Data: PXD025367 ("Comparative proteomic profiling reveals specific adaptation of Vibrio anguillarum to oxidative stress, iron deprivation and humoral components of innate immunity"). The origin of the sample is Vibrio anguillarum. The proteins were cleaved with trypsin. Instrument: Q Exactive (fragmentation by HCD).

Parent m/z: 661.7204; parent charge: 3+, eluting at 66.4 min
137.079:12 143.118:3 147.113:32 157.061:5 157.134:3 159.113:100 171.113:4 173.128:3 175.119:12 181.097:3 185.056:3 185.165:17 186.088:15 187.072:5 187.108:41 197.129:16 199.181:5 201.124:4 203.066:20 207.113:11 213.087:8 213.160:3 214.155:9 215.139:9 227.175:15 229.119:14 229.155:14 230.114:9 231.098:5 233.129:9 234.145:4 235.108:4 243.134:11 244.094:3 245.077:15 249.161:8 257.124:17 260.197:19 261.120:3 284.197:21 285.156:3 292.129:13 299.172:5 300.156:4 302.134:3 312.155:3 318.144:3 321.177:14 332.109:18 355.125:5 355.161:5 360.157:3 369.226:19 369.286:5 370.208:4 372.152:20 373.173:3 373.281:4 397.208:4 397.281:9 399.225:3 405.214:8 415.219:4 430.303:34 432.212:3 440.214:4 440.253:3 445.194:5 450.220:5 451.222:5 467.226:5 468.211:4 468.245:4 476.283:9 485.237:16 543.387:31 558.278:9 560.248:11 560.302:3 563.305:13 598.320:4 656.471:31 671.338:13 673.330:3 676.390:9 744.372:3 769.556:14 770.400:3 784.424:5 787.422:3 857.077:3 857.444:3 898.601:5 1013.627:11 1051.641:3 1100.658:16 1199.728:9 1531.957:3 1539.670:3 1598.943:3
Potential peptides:
1) SVIDAGQLVSDEIILGLIK (confidence 99%)
Modifications: none
Elemental formula: C89H155N21O29
Bond coverage: 14 of 18
Species: Vibrio anguillarum
Measured neutral mass: 1982.139 Da
Peak identities: 147.113 y1, 159.113 a2, 187.108 b2, 244.094 DAG internal, 257.124 AGQ internal, 260.197 y2, 284.197 ILG internal, 299.172 GQL internal, 300.156 IDA internal, 302.134 VSD internal, 332.109 SDE internal, 370.208 AGQL internal, 372.152 DAGQ internal, 373.281 y3, 397.208 b4-H2O, 397.281 IILG internal, 399.225 VIDA internal, 415.219 b4, 430.303 y4, 445.194 SDEI internal, 468.245 b5-H2O, 543.387 y5, 656.471 y6, 671.338 b7, 769.556 y7, 784.424 b8, 898.601 y8, 1013.627 y9, 1100.658 y10, 1199.728 y11